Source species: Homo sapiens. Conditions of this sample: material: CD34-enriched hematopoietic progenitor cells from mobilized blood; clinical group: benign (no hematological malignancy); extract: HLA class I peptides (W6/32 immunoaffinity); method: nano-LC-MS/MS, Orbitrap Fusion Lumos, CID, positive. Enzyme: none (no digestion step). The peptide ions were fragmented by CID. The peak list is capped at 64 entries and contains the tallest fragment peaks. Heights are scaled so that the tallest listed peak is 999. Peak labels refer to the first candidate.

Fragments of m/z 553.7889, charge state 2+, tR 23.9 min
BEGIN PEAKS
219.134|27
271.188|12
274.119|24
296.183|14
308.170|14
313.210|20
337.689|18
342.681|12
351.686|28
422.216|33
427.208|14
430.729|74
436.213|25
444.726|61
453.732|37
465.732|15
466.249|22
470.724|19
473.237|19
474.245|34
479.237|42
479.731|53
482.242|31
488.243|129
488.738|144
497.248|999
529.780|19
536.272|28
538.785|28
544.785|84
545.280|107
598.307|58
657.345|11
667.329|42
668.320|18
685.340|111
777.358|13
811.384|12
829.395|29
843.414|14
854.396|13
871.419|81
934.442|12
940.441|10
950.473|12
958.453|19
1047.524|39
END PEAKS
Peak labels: y2+ = 219.134, b2-NH3+ = 296.183, b5++ = 308.170, b2+ = 313.210, b6-H2O++ = 342.681, b6++ = 351.686, b7-NH3++ = 436.213, b7++ = 444.726, b8-H2O++ = 479.237, b8-NH3++ = 479.731, b8++ = 488.243, parent-H2O++ = 544.785, parent-NH3++ = 545.280, b5-NH3+ = 598.307, b6-NH3+ = 685.340, b7-NH3+ = 871.419, y8+ = 950.473, b8-NH3+ = 958.453
Assignment: RRSSQSWSL
Confidence: confident, 99%
PTMs: none
Chemical formula: C46H75N17O15
Calculated mass: 1105.5629 Da
Explained intensity: 33%
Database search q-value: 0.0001
Observed mass: 1105.563 Da